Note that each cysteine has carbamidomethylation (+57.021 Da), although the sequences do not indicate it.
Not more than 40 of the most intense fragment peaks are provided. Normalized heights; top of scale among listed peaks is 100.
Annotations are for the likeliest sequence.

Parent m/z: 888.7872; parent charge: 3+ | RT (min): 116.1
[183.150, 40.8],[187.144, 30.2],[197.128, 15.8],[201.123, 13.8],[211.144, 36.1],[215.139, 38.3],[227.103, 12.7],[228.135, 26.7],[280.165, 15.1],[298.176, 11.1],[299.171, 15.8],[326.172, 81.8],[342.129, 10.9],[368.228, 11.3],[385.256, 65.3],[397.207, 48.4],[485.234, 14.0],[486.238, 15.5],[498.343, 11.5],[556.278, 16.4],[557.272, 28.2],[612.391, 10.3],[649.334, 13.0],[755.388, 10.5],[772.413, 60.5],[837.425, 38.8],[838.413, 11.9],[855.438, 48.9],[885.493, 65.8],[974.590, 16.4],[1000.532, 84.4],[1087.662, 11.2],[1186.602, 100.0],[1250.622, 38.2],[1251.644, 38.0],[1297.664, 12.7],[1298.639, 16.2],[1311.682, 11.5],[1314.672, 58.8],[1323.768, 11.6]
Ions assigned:
* 385.256 = y3
* 498.343 = y4
* 612.391 = y5
* 772.413 = y6
* 885.493 = y7
* 1000.532 = y8
* 1186.602 = y9
* 1314.672 = y10
* 855.438 = b8
* 1251.644 = b12
* 368.228 = y3-NH3
* 298.176 = y5-NH3^2
* 755.388 = y6-NH3
* 649.334 = y10-NH3^2
* 837.425 = b8-H2O
* 838.413 = b8-NH3
* 183.150 = LP-CO internal
* 211.144 = LP internal
* 228.135 = VQ internal
* 299.171 = AVQ internal
* 326.172 = PID internal
* 397.207 = PIDA internal
Candidate sequences:
  EGKPSWGLPIDAVQWDICNLPLR [90%]
Chemical formula: C121H186N32O34S
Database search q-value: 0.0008
Taxon: Homo sapiens
Measured neutral mass: 2663.340 Da
Residues whose order the peaks leave open: E1-L8, P9-A12, P21-R23

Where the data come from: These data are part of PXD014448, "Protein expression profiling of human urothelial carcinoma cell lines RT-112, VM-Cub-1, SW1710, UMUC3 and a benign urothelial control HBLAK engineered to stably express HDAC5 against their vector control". Sample species: Homo sapiens. Sample conditions: strain: RT-112; material: cultured cells; genotype: empty vector control; health: urothelial carcinoma; medium: DMEM GlutaMAX with 10% fetal calf serum. Proteins were proteolysed with trypsin. Recorded with HCD fragmentation (instrument: Q Exactive).